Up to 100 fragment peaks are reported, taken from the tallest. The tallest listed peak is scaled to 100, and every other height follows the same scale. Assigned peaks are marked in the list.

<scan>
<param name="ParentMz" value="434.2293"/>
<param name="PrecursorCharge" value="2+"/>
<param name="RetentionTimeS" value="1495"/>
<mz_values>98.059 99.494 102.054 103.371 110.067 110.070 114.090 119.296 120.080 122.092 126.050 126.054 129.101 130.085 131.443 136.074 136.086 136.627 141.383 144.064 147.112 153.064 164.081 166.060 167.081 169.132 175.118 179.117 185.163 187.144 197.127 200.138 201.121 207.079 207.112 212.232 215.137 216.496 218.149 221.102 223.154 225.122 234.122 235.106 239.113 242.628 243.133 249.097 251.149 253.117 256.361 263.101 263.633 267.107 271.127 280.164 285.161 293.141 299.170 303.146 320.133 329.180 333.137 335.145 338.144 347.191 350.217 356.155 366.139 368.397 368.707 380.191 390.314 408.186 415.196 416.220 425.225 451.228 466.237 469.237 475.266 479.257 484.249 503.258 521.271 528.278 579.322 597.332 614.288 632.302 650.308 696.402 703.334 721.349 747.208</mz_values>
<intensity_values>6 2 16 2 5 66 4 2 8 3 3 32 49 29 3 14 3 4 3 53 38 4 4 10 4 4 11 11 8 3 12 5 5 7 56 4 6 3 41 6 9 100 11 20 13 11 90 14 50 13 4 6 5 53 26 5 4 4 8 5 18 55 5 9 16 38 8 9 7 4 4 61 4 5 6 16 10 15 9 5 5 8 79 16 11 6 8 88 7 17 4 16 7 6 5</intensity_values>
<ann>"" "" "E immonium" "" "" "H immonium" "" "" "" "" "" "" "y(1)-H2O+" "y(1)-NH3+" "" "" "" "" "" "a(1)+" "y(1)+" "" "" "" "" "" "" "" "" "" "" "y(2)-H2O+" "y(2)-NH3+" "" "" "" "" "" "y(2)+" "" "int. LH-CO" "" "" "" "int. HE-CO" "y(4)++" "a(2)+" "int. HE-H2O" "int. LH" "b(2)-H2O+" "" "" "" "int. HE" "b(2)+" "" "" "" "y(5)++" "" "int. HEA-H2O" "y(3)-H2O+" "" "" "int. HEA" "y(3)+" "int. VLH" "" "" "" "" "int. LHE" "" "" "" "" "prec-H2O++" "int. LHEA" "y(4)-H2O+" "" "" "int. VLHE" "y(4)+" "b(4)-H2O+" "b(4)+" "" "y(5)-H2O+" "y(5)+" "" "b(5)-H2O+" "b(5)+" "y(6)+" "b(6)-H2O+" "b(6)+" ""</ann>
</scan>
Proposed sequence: (ac)-EVLHEAK
Probability: 0.85
Modifications: acetylation on the N-terminus
Molecular formula: C38H62N10O13
Monoisotopic mass: 866.4498 Da
Precursor neutral mass: 866.444 Da
Residues whose order the peaks leave open: none

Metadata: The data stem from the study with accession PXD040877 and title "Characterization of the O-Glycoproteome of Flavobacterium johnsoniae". Organism(s): Flavobacterium johnsoniae UW101. Cleaved with trypsin. MS/MS acquired on Orbitrap Fusion Lumos.